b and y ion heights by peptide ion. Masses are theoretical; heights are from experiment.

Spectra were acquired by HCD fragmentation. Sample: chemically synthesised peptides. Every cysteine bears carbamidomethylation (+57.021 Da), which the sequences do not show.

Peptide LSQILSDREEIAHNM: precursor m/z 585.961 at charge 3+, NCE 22
[201.123:22] [b2]
[264.101:5] [y2]
[329.182:18] [b3]
[401.160:3] [y3]
[442.266:15] [b4]
[472.197:5] [y4]
[500.237:3] [y8++]
[521.780:2] [b9++]
[555.350:6] [b5]
[557.751:11] [y9++]
[601.267:55] [y10++]
[657.809:100] [y11++]
[714.351:95] [y12++]
[746.891:4] [b13++]
[778.380:75] [y13++]
[803.913:2] [b14++]
[821.896:67] [y14++]

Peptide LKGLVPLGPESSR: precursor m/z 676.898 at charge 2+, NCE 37
[175.119:5] [y1]
[242.186:6] [b2]
[262.151:1] [y2]
[299.208:8] [b3]
[349.183:5] [y3]
[412.292:3] [b4]
[421.722:2] [y8++]
[511.360:4] [b5]
[575.278:3] [y5]
[620.356:2] [y12++]
[632.300:9] [y6]
[745.384:4] [y7]
[842.437:100] [y8]
[941.505:15] [y9]
[1054.589:3] [y10]
[1111.611:26] [y11]

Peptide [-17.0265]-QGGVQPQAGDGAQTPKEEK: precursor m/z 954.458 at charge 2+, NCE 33
[147.113:6] [y1]
[276.155:11] [y2]
[325.151:90] [b4]
[405.198:13] [y3]
[453.209:40] [b5]
[533.293:7] [y4]
[550.262:5] [b6]
[615.802:3] [y12++]
[630.346:100] [y5]
[678.321:4] [b7]
[679.831:2] [y13++]
[728.357:79] [y14++]
[731.393:28] [y6]
[749.358:8] [b8]
[859.452:7] [y7]
[930.489:5] [y8]
[987.511:40] [y9]
[1102.537:10] [y10]
[1159.559:41] [y11]
[1230.596:42] [y12]
[1358.655:5] [y13]
[1455.707:91] [y14]
[1632.761:2] [b17]

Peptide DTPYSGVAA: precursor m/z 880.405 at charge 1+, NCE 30
[161.092:12] [y2]
[217.082:14] [b2]
[404.214:24] [y5]
[477.198:20] [b4]
[564.230:20] [b5]
[621.251:31] [b6]
[664.330:100] [y7]
[720.320:53] [b7]
[791.357:12] [b8]

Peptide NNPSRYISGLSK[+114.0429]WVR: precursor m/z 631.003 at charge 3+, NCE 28
[175.119:7] [y1]
[229.093:17] [b2]
[274.187:3] [y2]
[366.675:2] [b6++]
[395.222:5] [y5++]
[451.764:3] [y6++]
[460.267:8] [y3]
[480.275:2] [y7++]
[495.244:1] [b9++]
[523.791:4] [y8++]
[702.405:6] [y4]
[732.342:4] [b6]
[783.431:4] [y12++]
[789.437:16] [y5]
[831.957:100] [y13++]
[845.426:4] [b7]
[888.979:3] [y14++]
[902.521:2] [y6]
[932.458:2] [b8]
[959.542:5] [y7]
[989.480:4] [b9]
[1046.574:11] [y8]
[1102.564:2] [b10]
[1189.596:1] [b11]

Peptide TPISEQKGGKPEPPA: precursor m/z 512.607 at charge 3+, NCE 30
[187.108:76] [y2]
[199.108:31] [b2]
[284.160:100] [y3]
[312.192:6] [b3]
[399.224:4] [b4]
[440.748:9] [y9++]
[504.777:10] [y10++]
[510.256:15] [y5]
[513.783:4] [b10++]
[528.266:5] [b5]
[562.309:4] [b11++]
[569.299:9] [y11++]
[612.815:79] [y12++]
[626.830:21] [b12++]
[669.357:69] [y13++]
[675.357:20] [b13++]
[695.372:6] [y7]
[717.883:45] [y14++]
[752.394:29] [y8]
[880.489:6] [y9]